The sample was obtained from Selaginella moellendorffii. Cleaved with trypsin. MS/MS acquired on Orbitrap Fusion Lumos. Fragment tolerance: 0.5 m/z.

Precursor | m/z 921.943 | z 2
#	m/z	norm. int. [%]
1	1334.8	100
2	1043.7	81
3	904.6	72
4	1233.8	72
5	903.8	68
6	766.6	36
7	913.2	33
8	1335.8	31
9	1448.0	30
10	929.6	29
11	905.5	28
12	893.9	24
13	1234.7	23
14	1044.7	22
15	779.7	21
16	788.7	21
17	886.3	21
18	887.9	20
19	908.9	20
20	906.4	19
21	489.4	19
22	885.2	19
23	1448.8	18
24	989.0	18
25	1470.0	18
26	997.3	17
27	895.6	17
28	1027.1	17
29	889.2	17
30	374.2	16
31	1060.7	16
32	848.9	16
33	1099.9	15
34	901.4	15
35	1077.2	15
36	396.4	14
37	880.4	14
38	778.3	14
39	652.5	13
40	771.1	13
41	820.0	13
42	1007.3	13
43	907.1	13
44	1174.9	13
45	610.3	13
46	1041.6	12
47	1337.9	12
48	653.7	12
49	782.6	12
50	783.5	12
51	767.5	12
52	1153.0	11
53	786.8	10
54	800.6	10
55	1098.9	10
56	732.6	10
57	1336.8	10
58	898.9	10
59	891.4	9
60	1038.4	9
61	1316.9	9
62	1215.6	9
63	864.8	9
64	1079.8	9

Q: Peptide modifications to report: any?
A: Yes, it has oxidation to kynurenine on W7.

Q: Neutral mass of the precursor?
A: Applying (m/z − 1.00728) × 2 yields 1841.871 Da.

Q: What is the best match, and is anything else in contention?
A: GPLQLTW[+3.9949]NYNYDAAGR, 0.90

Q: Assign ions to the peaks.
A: 489.4 -> y5, 652.5 -> y6, 766.6 -> y7, 929.6 -> y8, 1043.7 -> y9, 1233.8 -> y10, 1334.8 -> y11, 1448.0 -> y12, 788.7 -> y13^2, 893.9 -> y15^2, 396.4 -> b4, 800.6 -> b7, 1470.0 -> b12, 782.6 -> b7-H2O, 1060.7 -> b9-NH3, 1337.9 -> b11-NH3, 913.2 -> prec-H2O^2, 767.5 -> y7+i, 1044.7 -> y9+i, 1234.7 -> y10+i, 1335.8 -> y11+i, 1448.8 -> y12+i

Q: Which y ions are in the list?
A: y5, y6, y7, y8, y9, y10, y11, y12, y13 and y15.

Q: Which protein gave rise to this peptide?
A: Glycoside hydrolase family 19 catalytic domain-containing protein (SELMODRAFT_426710, D8SX89), residues 120 to 135; the same sequence is also encoded elsewhere (other genes: 4).

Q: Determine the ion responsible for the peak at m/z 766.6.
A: That peak, m/z 766.6, is y7: the last 7 residues (NYDAAGR), charge 1+.

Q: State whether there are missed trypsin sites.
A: No, none.